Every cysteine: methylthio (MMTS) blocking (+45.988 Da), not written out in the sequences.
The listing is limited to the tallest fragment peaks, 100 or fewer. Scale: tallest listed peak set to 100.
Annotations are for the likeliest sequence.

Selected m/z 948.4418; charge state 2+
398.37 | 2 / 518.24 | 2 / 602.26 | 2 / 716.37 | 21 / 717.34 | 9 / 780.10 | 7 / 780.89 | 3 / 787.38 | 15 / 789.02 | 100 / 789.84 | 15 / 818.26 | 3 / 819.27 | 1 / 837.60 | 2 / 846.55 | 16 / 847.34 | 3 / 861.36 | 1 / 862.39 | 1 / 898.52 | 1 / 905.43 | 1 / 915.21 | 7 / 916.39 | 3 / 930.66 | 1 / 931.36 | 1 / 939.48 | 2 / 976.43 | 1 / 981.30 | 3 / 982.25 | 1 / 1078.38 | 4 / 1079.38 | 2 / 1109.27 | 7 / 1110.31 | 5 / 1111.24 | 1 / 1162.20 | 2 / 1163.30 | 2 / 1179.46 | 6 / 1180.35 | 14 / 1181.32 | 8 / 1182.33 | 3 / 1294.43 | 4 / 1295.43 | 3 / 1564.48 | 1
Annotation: y6 518.24; y8 +PT 716.37; y9 +A 787.38; y10 +Q 915.21; y11 +Y 1078.38; y12 +T 1179.46; y13 +D 1294.43; y16++ +PGQ 789.02; y17++ +D 846.55; b8 818.26; b9 +Y 981.30; b10 +Q 1109.27; b11 +A 1180.35; b11-NH3 1163.30; parent-H2O++ 939.48; b8 isotope 819.27; y10 isotope 916.39; b9 isotope 982.25; y11 isotope 1079.38; b10 isotope 1110.31; b11 isotope 1181.32; y13 isotope 1295.43
Top hit: GFDPGQDTYQAPTGGASVK
Confidence: 99%
Lower-ranked matches: n/a
Modified residues: none
Theoretical neutral mass: 1894.8697 Da
Mass error: -0.4 ppm
Bond coverage: 9 of 18
Measured neutral mass: 1894.869 Da
Stretches of unproven order: G1-F2, P4-Q6, P12-T13, G14-K19

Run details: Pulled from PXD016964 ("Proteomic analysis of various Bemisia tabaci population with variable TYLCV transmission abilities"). Biological source: Bemisia tabaci. The proteins underwent trypsin digestion. The data come from LTQ Orbitrap Velos. Fragment tolerance: 0.5 m/z.